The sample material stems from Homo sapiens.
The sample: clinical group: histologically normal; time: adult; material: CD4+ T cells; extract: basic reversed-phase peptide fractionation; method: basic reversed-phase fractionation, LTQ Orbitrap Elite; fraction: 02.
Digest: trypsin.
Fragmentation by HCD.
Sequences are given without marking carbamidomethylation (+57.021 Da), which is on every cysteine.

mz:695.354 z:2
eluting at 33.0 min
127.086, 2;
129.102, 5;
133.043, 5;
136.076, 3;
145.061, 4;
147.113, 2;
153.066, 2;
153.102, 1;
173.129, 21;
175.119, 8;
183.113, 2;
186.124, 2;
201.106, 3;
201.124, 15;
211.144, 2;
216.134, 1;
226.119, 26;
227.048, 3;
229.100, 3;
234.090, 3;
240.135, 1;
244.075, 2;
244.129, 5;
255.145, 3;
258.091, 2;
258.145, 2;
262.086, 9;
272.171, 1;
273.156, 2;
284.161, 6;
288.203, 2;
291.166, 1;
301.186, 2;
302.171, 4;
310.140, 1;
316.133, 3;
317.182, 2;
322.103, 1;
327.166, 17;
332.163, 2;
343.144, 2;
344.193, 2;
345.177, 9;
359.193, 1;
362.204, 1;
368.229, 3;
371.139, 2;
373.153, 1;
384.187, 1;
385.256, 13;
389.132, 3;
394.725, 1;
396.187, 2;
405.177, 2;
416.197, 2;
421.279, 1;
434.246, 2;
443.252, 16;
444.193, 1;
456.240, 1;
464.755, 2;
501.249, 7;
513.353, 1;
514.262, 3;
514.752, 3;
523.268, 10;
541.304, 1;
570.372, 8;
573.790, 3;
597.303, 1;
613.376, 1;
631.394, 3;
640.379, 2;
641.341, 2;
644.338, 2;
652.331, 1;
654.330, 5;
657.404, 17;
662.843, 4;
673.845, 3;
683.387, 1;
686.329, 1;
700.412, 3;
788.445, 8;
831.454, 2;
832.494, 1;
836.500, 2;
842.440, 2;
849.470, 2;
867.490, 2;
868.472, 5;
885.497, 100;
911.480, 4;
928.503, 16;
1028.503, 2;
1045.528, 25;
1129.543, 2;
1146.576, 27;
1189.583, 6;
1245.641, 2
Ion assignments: y1 +R (175.12) | y2 +L (288.20) | y3 +P (385.26) | y4 +K (513.35) | y5 +G (570.37) | y6 +S (657.40) | y7 +M (788.45) | y7++ (394.73) | y8 +P (885.50) | y8++ (443.25) | y9 +C (1045.53) | y9++ (523.27) | y10 +T (1146.58) | y10++ (573.79) | y11 +V (1245.64) | b1 +[Carbamyl]-T (145.06) | b2 +V (244.13) | b3 +T (345.18) | y3-NH3 (368.23) | y6-NH3 (640.38) | y8-H2O (867.49) | y8-NH3 (868.47) | y8-H2O++ (434.25) | y9-NH3 (1028.50) | y9-H2O++ (514.26) | y9-NH3++ (514.75) | y10-NH3 (1129.54) | b2-H2O (226.12) | b3-H2O (327.17) | a2 (216.13) | a3 (317.18) | internal VT-CO (173.13) | internal VT-H2O (183.11) | internal GK (186.12) | internal PM-CO (201.11) | internal VT (201.12) | internal PL (211.14) | internal PM (229.10) | internal TC-CO (234.09) | internal TC-H2O (244.08) | internal SGK-H2O (255.15) | internal CP (258.09) | internal TC (262.09) | internal SGK (273.16) | internal PMS (316.13) | internal PMSG (373.15) | internal CPM (389.13) | internal PMSGK (501.25) | immonium C(cam) (133.04)
First choice: [Carbamyl]-TVTCPMSGKPLR [99%]
Matched intensity: 77%; Bonds covered: 11 of 11; Protein match: Nitric oxide synthase-interacting protein (NOSIP, Q9Y314); Protein positions: 182-193; Taxon: Homo sapiens; Observed mass: 1388.693 Da